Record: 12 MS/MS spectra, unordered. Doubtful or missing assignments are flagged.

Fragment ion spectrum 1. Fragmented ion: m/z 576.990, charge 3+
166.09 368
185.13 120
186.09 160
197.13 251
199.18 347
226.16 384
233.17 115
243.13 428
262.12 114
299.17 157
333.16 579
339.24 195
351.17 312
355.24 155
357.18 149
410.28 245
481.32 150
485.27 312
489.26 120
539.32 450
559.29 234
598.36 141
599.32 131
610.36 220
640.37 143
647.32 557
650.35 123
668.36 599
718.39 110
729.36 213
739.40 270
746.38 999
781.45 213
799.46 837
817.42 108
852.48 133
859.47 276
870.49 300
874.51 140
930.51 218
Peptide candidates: {"FNKGAEVIAPKLAEEL": "90%"}
What each peak is:
b7+: 746.38
y7+: 799.46
int PKLAEE: 668.36
b6+: 647.32
int PKLAE: 539.32
y2-H2O+: 243.13
y8+: 870.49
b8+: 859.47
int IAPK: 410.28
b9+: 930.51
b7-NH3+: 729.36
y7-H2O+: 781.45
int PKL: 339.24
int GAEV: 357.18
y8-H2O+: 852.48
b2+: 262.12
a7+: 718.39

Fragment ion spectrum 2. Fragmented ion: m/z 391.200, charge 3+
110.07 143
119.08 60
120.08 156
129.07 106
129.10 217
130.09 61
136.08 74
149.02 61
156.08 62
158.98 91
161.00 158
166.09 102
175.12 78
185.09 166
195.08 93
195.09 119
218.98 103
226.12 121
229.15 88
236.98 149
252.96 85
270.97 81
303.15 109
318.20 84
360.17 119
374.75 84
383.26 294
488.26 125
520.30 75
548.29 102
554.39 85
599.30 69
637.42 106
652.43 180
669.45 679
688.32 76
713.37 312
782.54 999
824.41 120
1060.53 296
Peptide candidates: {"GATTQPQKGHF": "99%"}
What each peak is:
y6+: 713.37
F immonium: 120.08
H immonium: 110.07
y4+: 488.26
y7-NH3+: 824.41
y3+: 360.17
y2+: 303.15
b2+: 129.07
int PQKGH: 548.29
y1+: 166.09
y5-NH3+: 599.30

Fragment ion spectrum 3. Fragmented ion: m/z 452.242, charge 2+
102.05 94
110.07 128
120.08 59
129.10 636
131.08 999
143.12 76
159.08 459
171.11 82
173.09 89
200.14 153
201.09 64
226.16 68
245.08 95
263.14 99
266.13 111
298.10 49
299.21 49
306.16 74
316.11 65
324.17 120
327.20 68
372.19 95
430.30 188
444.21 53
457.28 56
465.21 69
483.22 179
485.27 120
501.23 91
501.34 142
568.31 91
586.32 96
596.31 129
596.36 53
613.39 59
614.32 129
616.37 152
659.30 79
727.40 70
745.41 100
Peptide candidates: {"SAEDAKGLL": "99%"}
What each peak is:
a2+: 131.08
b2+: 159.08
y4+: 430.30
y6+: 616.37
y5+: 501.34
y7+: 745.41
int DAKG: 372.19
E immonium: 102.05
b7+: 659.30
y7-H2O+: 727.40
int AED: 316.11
int EDAK: 444.21
int AED-H2O: 298.10
int KGL: 299.21

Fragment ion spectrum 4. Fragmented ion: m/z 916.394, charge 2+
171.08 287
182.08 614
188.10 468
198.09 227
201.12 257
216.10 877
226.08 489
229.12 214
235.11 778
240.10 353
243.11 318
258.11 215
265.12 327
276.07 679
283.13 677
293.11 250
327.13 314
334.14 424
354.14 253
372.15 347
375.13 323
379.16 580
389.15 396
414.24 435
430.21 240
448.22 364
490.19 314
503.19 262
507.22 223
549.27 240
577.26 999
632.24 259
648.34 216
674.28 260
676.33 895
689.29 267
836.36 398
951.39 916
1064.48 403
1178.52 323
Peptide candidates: {"DFKGEVC[+57.0215]DLNEQNTY": "99%"}
What each peak is:
b5+: 577.26
b8+: 951.39
b6+: 676.33
int NT: 216.10
a2+: 235.11
int C[+57.0215]D: 276.07
y2+: 283.13
y1+: 182.08
y3-H2O+: 379.16
int NT-CO: 188.10
int KGEV: 414.24
b9+: 1064.48
b7+: 836.36
int EVC[+57.0215]: 389.15
b4+: 448.22
int EQ-H2O: 240.10
int NEQ: 372.15
y2-H2O+: 265.12
int VC[+57.0215]D: 375.13
b10+: 1178.52
int QN: 243.11
int C[+57.0215]DLN: 503.19
int EV-CO: 201.12
int NEQ-H2O: 354.14
b4-H2O+: 430.21
a5+: 549.27
int NT-H2O: 198.09
y4-H2O+: 507.22
a6+: 648.34
int EQ: 258.11
int EV: 229.12

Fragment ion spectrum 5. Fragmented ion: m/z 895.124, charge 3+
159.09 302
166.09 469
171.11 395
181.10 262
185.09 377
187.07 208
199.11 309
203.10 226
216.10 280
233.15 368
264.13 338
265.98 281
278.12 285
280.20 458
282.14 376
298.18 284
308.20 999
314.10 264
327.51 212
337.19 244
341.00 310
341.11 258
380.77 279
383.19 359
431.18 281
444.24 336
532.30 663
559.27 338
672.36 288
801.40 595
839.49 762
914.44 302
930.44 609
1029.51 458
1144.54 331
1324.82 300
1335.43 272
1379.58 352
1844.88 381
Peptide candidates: {"KLSDDIEEVDEDSQKLPPIPTTTL": "90%"}
What each peak is:
int LPP: 308.20
y8+: 839.49
y5+: 532.30
b8+: 930.44
b7+: 801.40
b9+: 1029.51
b16+: 1844.88
y2+: 233.15
b5+: 559.27
b4+: 444.24
b10+: 1144.54
b6+: 672.36
int LSDD: 431.18

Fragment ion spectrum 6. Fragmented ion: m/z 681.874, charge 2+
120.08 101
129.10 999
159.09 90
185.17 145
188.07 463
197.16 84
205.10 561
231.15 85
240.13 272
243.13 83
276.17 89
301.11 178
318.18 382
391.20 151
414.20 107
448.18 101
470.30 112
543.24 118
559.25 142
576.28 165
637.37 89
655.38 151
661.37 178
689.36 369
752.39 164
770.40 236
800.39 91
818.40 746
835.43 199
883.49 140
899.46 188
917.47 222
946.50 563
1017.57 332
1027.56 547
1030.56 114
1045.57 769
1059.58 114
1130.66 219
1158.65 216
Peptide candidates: {"KFDGQIEKVIW": "99%"}
What each peak is:
b9+: 1045.57
b7+: 818.40
b8+: 946.50
y1+: 205.10
b9-H2O+: 1027.56
y2+: 318.18
b6+: 689.36
a9+: 1017.57
a10+: 1130.66
b10+: 1158.65
a6+: 661.37
int DGQ: 301.11
b5+: 576.28
b3+: 391.20
b5-NH3+: 559.25
int IEKV: 470.30
int DGQI: 414.20
F immonium: 120.08
int FDGQ: 448.18
b7-H2O+: 800.39
W immonium: 159.09
b2+: 276.17
int IE: 243.13

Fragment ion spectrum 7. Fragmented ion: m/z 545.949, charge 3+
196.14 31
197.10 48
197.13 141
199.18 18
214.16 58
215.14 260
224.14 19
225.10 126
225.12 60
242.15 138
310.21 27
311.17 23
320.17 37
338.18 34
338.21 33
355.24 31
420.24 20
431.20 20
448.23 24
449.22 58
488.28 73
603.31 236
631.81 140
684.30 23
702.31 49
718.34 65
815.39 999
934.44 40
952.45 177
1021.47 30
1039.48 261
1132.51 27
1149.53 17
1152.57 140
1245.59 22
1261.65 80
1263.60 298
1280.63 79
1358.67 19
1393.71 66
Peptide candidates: {"ELIQISHPDDREAL": "99%"}
What each peak is:
y7+: 815.39
y11-NH3+: 1263.60
y9+: 1039.48
a2+: 215.14
y5+: 603.31
y8+: 952.45
y11-H2O++: 631.81
y10+: 1152.57
int IQ: 242.15
int SH: 225.10
y11+: 1280.63
y4+: 488.28
y12+: 1393.71
y6+: 718.34
b2-H2O+: 225.12
int IQ-CO: 214.16
int SH-CO: 197.10
y8-H2O+: 934.44
int ISH-H2O: 320.17
int ISH: 338.18
b3-H2O+: 338.21
int LIQ: 355.24
y9-H2O+: 1021.47
int PDDREA: 684.30

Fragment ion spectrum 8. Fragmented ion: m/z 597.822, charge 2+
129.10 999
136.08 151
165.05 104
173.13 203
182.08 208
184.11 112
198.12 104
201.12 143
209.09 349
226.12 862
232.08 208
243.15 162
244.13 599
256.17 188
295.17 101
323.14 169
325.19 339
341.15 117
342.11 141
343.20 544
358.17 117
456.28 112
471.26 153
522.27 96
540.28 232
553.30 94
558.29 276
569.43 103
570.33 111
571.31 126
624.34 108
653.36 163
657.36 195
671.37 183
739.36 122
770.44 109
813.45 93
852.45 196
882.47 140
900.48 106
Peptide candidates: {"DKVIDNKSIY": "99%"}
What each peak is:
b2-H2O+: 226.12
b2+: 244.13
b3+: 343.20
b3-H2O+: 325.19
y1+: 182.08
int SI-CO: 173.13
y7+: 852.45
int NK: 243.15
int IDNK: 471.26
Y immonium: 136.08
int SI: 201.12
b8-H2O+: 882.47
b5+: 571.31
y6+: 739.36
int DNK: 358.17
b4+: 456.28
y5+: 624.34
b8+: 900.48
y2+: 295.17
b5-H2O+: 553.30
b7+: 813.45

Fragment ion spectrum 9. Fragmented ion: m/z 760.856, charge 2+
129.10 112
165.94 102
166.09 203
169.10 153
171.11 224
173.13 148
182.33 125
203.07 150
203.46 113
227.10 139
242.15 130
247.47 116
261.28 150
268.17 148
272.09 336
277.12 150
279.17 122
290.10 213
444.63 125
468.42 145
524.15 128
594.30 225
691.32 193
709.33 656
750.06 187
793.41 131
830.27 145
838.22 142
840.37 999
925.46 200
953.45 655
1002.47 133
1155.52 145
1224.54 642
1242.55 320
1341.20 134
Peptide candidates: {"GLQSHADMISDSLF": "99%"}
What each peak is:
b8+: 840.37
b7+: 709.33
b9+: 953.45
b12-H2O+: 1224.54
int SDS-H2O: 272.09
b12+: 1242.55
b6+: 594.30
b2+: 171.11
int SDS: 290.10
y1+: 166.09
a9+: 925.46
b7-H2O+: 691.32
int SD: 203.07
b11+: 1155.52
y2+: 279.17

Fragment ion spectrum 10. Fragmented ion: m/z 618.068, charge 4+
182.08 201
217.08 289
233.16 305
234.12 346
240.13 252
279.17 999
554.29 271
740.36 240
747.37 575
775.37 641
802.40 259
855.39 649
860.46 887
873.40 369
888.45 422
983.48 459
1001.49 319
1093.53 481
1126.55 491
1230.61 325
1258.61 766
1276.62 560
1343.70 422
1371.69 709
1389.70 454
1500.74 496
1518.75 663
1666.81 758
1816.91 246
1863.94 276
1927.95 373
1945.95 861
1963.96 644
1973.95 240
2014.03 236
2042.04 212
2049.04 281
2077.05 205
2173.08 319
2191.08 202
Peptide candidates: {"EAKKDGEDKQFIEKTSEINFL": "90%"}
What each peak is:
y2+: 279.17
b17-H2O+: 1945.95
b11-H2O+: 1258.61
b12-H2O+: 1371.69
b13+: 1518.75
b8-H2O+: 855.39
b17+: 1963.96
b11+: 1276.62
b13-H2O+: 1500.74
b9-H2O+: 983.48
b12+: 1389.70
b8+: 873.40
b19-H2O+: 2173.08
b9+: 1001.49
int SE: 217.08
a18+: 2049.04
b5-H2O+: 554.29
b16-H2O+: 1816.91
b7-H2O+: 740.36
b18+: 2077.05
b19+: 2191.08

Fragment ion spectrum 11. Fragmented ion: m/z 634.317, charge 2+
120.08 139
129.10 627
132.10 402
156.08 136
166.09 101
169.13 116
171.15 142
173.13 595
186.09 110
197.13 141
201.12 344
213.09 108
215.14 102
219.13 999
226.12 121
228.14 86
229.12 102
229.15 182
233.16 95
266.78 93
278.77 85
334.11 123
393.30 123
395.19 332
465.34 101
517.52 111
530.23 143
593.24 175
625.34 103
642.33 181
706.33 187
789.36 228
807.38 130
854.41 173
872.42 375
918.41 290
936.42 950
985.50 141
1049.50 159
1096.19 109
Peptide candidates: {"KMADM[+15.9949]LTEISL": "55%", "KM[+15.9949]ADMLTEISL": "40%"}
The site of the modification is ambiguous.
What each peak is, taking the likeliest candidate:
y2+: 219.13
b8+: 936.42
y1+: 132.10
b8-CH4SO+: 872.42
y2-H2O+: 201.12
b7-H2O++: 395.19
b8-H2O+: 918.41
b7-H2O+: 789.36
b6+: 706.33
b6-CH4SO+: 642.33
b5+: 593.24
b9+: 1049.50
int LT-H2O: 197.13
b9-CH4SO+: 985.50
b7+: 807.38
int ADM[+15.9949]: 334.11
int LT: 215.14

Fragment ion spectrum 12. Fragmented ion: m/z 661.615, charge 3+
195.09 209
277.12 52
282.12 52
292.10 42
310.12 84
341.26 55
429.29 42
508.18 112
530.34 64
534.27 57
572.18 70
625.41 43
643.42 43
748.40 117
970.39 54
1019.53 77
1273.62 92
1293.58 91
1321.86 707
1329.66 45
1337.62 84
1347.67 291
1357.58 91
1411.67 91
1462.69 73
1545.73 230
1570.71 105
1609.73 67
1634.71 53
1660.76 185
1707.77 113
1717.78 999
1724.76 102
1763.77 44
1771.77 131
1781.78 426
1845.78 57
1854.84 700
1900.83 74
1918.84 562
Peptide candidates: {"HGDM[+15.9949]DQAERDTIM[+15.9949]REF": "90%"}
What each peak is:
y15-CH4SO+: 1781.78
y11-CH4SO+: 1347.67
b2+: 195.09
y6-CH4SO+: 748.40
b5-CH4SO+: 508.18
y14-CH4SO+: 1724.76
y11+: 1411.67
b3+: 310.12
y8-CH4SO+: 1019.53
y12-CH4SO+: 1462.69
b5+: 572.18
y13-CH4SO+: 1609.73
y15+: 1845.78
y4-CH4SO+: 534.27
y2-H2O+: 277.12
a3+: 282.12
b3-H2O+: 292.10

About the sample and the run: Material from Caenorhabditis elegans was analysed. The protease used was chymotrypsin.